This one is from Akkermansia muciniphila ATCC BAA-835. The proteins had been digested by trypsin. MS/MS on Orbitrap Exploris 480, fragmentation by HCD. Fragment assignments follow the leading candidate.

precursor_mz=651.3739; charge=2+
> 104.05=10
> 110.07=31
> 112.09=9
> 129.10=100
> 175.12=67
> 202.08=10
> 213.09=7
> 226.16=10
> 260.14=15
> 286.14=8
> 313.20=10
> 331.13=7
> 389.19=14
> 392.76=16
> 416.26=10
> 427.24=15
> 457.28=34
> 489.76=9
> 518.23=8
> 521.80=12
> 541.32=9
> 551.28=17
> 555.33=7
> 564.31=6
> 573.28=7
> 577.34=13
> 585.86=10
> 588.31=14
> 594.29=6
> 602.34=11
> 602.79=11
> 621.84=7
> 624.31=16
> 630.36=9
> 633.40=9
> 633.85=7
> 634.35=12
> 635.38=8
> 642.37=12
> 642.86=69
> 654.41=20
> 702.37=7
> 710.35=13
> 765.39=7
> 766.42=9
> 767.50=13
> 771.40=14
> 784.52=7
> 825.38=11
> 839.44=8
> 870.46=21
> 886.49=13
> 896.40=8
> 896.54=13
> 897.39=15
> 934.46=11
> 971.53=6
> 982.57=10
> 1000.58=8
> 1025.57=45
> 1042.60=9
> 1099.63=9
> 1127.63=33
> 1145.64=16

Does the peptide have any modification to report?
No, none to report.

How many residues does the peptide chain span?
It contains 10 residues.

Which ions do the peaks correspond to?
imm(M)	104.05
imm(R-NH3)	112.09
y1	175.12
b2	260.14
b3	389.19
y6^2+	392.76
y3	416.26
y7^2+	457.28
b4	518.23
y8^2+	521.80
y4-NH3	555.33
b9^2+	564.31
y9-NH3^2+	577.34
y9^2+	585.86
p-H2O^2+	642.37
p-NH3^2+	642.86
y5-NH3	654.41
y6-NH3	767.50
y6	784.52
b7	886.49
y7-NH3	896.54
y8-NH3	1025.57
y8	1042.60
a9	1099.63
b9	1127.63

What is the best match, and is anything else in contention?
MKEEIVRIQR
Confidence: very high

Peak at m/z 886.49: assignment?
At m/z 886.49: b7, corresponding to the first 7 residues (MKEEIVR), charge 1+.

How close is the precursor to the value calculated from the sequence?
The error is +3.6 ppm relative to the theoretical m/z of 651.3715.

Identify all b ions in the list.
b2, b3, b4, b7 and b9.